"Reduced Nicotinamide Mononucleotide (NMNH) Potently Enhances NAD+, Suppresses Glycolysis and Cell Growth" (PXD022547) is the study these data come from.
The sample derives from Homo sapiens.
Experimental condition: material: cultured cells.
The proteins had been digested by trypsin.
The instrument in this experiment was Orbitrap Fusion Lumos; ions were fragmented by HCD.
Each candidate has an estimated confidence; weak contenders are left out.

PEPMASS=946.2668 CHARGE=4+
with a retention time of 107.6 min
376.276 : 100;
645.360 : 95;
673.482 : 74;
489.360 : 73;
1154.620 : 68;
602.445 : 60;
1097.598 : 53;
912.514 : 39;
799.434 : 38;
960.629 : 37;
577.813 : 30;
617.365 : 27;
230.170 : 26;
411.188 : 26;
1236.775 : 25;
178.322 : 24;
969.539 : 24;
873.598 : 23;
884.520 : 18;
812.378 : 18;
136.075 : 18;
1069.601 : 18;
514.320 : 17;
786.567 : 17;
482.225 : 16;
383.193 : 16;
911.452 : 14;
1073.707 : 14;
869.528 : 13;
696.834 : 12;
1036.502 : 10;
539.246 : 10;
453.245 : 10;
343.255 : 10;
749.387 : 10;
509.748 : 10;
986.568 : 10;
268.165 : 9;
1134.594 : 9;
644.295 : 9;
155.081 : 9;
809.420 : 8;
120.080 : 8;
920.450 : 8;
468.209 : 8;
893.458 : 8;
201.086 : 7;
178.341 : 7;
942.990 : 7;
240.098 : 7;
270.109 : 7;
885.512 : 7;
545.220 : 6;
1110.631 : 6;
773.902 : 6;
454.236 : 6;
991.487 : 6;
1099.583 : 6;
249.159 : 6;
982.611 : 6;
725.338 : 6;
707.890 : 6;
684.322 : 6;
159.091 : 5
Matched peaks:
* 136.075 = imm(Y)
* 155.081 = internal-PG
* 201.086 = internal-AE
* 230.170 = tag ion
* 268.165 = internal-PGL
* 343.255 = b1
* 376.276 = y1
* 383.193 = internal-PAVD
* 411.188 = internal-PPTD
* 453.245 = internal-PGLGQ
* 482.225 = internal-PPTDA
* 489.360 = y2
* 514.320 = b4
* 602.445 = y3
* 617.365 = a5
* 645.360 = b5
* 673.482 = y4
* 786.567 = y5
* 799.434 = b7
* 873.598 = y6
* 884.520 = a8
* 912.514 = b8
* 960.629 = y7
* 969.539 = b9
* 1069.601 = a10
* 1073.707 = y8
* 1097.598 = b10
* 1154.620 = b11
* 1236.775 = y9
Leading candidate: [+229.1629]-LGGGMPGLGQGPPTDAPAVDTAEQVYISSLALLK[+229.1629] - 99%
Mods: a TMT 6/10/11-plex tag on the N-terminus and a TMT 6/10/11-plex tag on K34
Molecular formula: C163[13C]8H279N39[15N]2O52S
Theoretical neutral mass: 3781.0378 Da
Intensity explained: 75%
Bond coverage: 17 of 33
Organism: Homo sapiens
Residues the ladder does not order: P6-G7, P12-V25